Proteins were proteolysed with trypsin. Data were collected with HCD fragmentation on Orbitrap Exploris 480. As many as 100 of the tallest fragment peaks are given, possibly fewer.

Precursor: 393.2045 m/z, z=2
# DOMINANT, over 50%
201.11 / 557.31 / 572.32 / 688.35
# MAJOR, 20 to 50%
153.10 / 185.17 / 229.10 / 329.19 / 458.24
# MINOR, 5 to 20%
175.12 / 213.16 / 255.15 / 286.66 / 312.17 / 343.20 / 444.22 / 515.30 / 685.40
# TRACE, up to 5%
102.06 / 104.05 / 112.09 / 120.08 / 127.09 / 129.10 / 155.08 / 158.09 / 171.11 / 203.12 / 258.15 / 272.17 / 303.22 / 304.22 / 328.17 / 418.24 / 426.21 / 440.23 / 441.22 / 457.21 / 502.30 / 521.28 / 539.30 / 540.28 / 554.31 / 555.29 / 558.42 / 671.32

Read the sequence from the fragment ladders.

For the precursor at m/z 393.2045 in charge state 2+, the neutral mass is 784.394 Da.

From a start of water plus a proton (19.018), the y ions read from the C-terminal end:
y1 175.12: +156.10 = R
y2 272.17: +97.05 = P
y3 329.19: +57.02 = G
y4 458.24: +129.05 = E
y5 557.31: +99.07 = V
y6 688.35: +131.04 = M
From the last y ion to the whole peptide (MH+): 97.05 = P

Take a proton (1.007) as the start and read the b series from the N-terminus:
b2 229.10: +228.09 = a gap that may be D + L/I, or E + V, or M + P, or N + N (this step gives no order)
b3 328.17: +99.07 = V
b4 457.21: +129.04 = E
From the last b ion to the whole peptide (MH+, less water): 310.18 = a stretch of undetermined residues

The match is the peptide PMVEGPR. Its calculated mass is 784.390 Da.

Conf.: 99%
Peak assignments: 102.06 = immonium E; 104.05 = immonium M; 112.09 = immonium R-NH3; 127.09 = internal-GP-CO; 155.08 = internal-GP; 158.09 = y1-NH3; 175.12 = y1; 201.11 = a2; 229.10 = b2; 255.15 = y2-NH3; 272.17 = y2; 312.17 = y3-NH3; 328.17 = b3; 329.19 = y3; 440.23 = y4-H2O; 441.22 = y4-NH3; 457.21 = b4; 458.24 = y4; 539.30 = y5-H2O; 540.28 = y5-NH3; 557.31 = y5; 671.32 = y6-NH3; 688.35 = y6